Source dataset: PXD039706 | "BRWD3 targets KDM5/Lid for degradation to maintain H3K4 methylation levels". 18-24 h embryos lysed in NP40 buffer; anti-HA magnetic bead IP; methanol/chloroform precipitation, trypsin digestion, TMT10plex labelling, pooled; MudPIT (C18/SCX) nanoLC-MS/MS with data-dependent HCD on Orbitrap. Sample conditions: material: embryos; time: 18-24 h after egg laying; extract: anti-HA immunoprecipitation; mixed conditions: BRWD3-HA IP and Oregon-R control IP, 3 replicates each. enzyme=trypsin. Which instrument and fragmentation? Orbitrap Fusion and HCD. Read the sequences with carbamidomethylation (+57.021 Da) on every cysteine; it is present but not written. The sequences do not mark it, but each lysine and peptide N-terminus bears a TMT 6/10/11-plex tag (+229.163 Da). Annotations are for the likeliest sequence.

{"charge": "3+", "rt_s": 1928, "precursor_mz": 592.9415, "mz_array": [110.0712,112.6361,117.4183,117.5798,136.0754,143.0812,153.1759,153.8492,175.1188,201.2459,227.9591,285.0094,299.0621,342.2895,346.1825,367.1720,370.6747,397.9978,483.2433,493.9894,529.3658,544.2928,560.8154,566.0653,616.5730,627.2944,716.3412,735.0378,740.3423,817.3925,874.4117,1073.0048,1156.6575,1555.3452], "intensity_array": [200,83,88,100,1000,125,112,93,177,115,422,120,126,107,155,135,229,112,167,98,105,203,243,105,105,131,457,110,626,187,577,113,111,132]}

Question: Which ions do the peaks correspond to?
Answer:
mz,ion
175.1188,y1
346.1825,y3
483.2433,y4
627.2944,y6
740.3423,y7
370.6747,y7²⁺
544.2928,b3
716.3412,b5
817.3925,b6
874.4117,b7
110.0712,Imm-H
136.0754,Imm-Y

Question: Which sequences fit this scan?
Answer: GQEGDTGYP(ox)GSHGNR (90%)

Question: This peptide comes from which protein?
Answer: Viking, isoform A (vkg, Q9VMV5), residues 540 to 554 (shared; other genes: 1).

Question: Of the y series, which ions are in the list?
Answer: y1, y3, y4, y6 and y7.